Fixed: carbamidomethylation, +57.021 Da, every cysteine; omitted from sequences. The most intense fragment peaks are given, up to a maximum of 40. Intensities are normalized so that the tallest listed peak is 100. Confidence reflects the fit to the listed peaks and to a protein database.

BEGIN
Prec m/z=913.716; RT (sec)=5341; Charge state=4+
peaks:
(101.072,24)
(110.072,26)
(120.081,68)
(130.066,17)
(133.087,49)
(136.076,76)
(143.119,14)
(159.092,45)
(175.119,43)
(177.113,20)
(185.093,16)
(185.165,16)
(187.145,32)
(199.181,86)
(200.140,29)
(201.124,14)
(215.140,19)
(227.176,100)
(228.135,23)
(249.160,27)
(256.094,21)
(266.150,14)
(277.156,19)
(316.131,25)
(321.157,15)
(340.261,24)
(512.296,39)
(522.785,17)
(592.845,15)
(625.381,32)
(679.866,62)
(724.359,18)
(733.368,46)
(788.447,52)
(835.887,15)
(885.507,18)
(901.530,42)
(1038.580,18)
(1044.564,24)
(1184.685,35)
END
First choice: ILIVDWDVHHGNGTQQTFYQDPSVLYISLHR - 90%
Modified residues: none
Theoretical neutral mass: 3650.8270 Da
Cleavages seen: 8 of 30
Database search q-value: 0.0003
Species: Homo sapiens
Order taken from the database: V4-D21, P22-V24, S28-H30
Annotated peaks: 101.072 imm. Q | 110.072 imm. H | 120.081 imm. F | 136.076 imm. Y | 159.092 imm. W | 175.119 y1 | 185.093 PS internal | 199.181 a2 | 201.124 IS internal | 227.176 b2 | 249.160 LY-28 internal | 277.156 LY internal | 340.261 b3 | 512.296 y4 | 592.845 y10^2+ | 625.381 y5 | 788.447 y6 | 901.530 y7 | 1184.685 y10

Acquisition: Biological source: Homo sapiens. Conditions of this sample: strain: U2OS; material: cells; treatment: MG132 (proteasome inhibitor); dose: 10 µM; time: 4 h; medium: DMEM with 10% fetal bovine serum; extract: diGly (K-ε-GG) antibody enrichment; fraction: pool P2. Digestion of the proteins employed trypsin. Measured on Q Exactive (HCD).